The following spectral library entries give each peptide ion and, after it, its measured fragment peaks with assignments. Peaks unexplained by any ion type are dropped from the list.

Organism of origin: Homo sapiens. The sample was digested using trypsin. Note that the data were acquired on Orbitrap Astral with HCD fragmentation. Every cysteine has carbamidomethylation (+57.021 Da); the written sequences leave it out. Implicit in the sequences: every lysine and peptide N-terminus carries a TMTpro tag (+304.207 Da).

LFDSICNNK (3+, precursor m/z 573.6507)
120.080	15	imm. F
305.214	33	intact tag
418.297	53	b1
451.319	100	y1
565.365	59	b2
749.411	45	b4-H2O
767.425	43	b4
880.503	19	b5
P(correct): 99%

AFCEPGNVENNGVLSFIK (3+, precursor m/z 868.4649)
120.080	19	imm. F
269.124	23	int PGN
271.141	15	int GNV
305.214	22	intact tag
376.252	29	b1
451.321	100	y1
523.321	29	b2
564.403	33	y2
683.351	20	b3
711.471	33	y3
784.399	15	a4
798.505	19	y4
812.389	98	b4
911.586	56	y5
P(correct): 99%